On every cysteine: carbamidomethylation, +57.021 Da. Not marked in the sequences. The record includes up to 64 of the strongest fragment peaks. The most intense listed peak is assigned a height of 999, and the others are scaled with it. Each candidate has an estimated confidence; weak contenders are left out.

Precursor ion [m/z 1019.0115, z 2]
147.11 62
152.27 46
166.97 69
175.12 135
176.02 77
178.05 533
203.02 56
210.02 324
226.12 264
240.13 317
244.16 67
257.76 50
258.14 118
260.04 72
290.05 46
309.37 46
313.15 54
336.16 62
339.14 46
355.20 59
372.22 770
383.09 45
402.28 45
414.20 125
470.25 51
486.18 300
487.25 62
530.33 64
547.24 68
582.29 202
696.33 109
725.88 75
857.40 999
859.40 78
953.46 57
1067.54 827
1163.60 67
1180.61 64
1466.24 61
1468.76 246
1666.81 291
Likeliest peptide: (+42.01)-AEKPTNTSVPIPGSEDPQK (0.90)
Modifications: acetylation on the N-terminus | Calculated monoisotopic mass: 2036.0062 Da | Precursor error: +1.1 ppm | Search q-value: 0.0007 | Neutral mass: 2036.008 Da
Ions assigned: 147.11 [y1], 372.22 [y3], 487.25 [y4], 857.40 [y8], 1666.81 [y16], 1067.54 [b10], 1180.61 [b11], 258.14 [y2-NH3], 355.20 [y3-NH3], 953.46 [b9-NH3], 1163.60 [b11-NH3], 582.29 [b11-NH3^2], 226.12 [internal-PQ], 313.15 [internal-PTN], 414.20 [internal-PTNT], 486.18 [internal-PGSED]

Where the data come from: Origin (species): Mus musculus. Recorded for this sample: strain: C57BL/6J; material: testis; time: 8 weeks of age; extract: calmodulin immunoprecipitation eluate. Peptides were generated by digestion with trypsin. Instrument = Q Exactive HF. Fragments with a clear isotope pattern were recalculated as singly charged ions.